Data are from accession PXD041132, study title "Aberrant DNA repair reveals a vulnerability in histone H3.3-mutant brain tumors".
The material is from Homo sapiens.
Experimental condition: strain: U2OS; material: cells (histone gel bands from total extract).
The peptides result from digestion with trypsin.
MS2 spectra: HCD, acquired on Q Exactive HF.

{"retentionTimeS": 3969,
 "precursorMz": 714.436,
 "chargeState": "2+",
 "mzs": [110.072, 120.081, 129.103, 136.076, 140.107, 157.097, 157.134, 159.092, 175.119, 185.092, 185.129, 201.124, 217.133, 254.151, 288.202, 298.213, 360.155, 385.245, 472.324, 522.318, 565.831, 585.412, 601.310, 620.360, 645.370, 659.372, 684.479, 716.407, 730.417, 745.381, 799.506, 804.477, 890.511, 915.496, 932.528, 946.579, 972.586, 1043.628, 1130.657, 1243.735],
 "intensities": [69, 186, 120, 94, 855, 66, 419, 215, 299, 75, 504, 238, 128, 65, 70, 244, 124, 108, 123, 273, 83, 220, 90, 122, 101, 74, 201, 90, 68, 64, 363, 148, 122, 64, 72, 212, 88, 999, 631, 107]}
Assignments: [(120.08, "imm F"), (157.10, "SP-CO internal"), (157.13, "a2"), (175.12, "y1"), (185.09, "SP internal"), (185.13, "b2"), (201.12, "IS internal"), (288.20, "y2"), (298.21, "b3"), (360.16, "PFD internal"), (385.25, "b4"), (472.32, "y3"), (522.32, "y8²⁺"), (565.83, "y9²⁺"), (585.41, "y4"), (684.48, "y5"), (799.51, "y6"), (946.58, "y7"), (1043.63, "y8"), (1130.66, "y9"), (1243.74, "y10")]
Peptide call: ALISPFDVIK[+56.0262]IR, probability 0.90
Modified residues: propionylation on K10
Chemical formula: C68H114N16O17
Calculated monoisotopic mass: 1426.8548 Da
Share of listed intensity explained: 68%
Backbone bonds with an ion: 10 of 11
From protein: Mitochondrial thiamine pyrophosphate carrier (SLC25A19, Q9HC21)
Organism: Homo sapiens
Precursor neutral mass: 1426.857 Da
Order not shown by the fragments: A1-L2